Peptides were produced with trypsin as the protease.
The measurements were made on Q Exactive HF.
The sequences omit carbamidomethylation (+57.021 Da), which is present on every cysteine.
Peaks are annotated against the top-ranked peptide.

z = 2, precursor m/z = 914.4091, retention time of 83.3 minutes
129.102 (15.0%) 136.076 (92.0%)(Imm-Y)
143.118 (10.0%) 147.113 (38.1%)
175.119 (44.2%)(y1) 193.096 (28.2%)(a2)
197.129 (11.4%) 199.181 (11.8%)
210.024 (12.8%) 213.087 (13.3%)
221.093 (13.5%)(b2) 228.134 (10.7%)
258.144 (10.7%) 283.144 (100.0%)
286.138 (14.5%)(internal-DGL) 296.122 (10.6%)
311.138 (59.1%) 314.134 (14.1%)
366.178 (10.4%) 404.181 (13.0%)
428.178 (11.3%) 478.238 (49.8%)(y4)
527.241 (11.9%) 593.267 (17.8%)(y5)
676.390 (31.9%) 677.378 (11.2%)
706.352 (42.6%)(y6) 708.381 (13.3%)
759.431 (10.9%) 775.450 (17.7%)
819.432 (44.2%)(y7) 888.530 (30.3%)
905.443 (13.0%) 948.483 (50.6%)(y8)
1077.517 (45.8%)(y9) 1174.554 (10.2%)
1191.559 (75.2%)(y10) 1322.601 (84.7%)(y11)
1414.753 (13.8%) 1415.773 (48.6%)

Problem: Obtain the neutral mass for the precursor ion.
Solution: From (m/z − 1.00728) × 2 we get 1826.804 Da.

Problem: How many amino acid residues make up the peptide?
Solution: Residue count: 16.

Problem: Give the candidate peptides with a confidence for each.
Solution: GYDGLMNEEIIDMTAR - probable